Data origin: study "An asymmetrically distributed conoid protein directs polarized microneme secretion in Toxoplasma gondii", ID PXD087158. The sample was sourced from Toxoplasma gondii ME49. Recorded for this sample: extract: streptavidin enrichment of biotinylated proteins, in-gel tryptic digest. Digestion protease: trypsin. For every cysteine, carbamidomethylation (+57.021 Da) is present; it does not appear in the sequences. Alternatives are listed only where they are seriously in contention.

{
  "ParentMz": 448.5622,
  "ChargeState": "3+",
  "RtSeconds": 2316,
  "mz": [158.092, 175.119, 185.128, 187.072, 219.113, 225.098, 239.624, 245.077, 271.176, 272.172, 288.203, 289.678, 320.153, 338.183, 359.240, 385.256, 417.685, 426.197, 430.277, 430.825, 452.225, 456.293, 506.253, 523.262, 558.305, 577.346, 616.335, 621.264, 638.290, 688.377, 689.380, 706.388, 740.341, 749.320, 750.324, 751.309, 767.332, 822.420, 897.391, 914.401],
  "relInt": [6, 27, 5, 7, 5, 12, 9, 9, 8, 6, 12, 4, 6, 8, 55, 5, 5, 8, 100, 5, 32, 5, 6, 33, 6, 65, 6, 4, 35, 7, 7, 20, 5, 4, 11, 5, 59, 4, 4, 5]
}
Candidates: {"HSLNADEFAALR": "99%"}
Mods: none
Molecular formula: C58H90N18O19
Theoretical neutral mass: 1342.6630 Da
Error: +1.3 ppm
Backbone bonds with an ion: 10 of 11
Protein match: non-specific serine/threonine protein kinase (TGME49_253440, S8FAN7)
Location: 1472-1483
Species: Toxoplasma gondii
Observed mass: 1342.665 Da
What each peak is:
  175.119 y1
  288.203 y2
  359.240 y3
  430.277 y4
  577.346 y5
  706.388 y6
  225.098 b2
  338.183 b3
  452.225 b4
  523.262 b5
  638.290 b6
  767.332 b7
  914.401 b8
  158.092 y1-NH3
  271.176 y2-NH3
  688.377 y6-H2O
  621.264 b6-NH3
  749.320 b7-H2O
  185.128 AL internal
  187.072 AD internal
  219.113 FA internal
  245.077 DE internal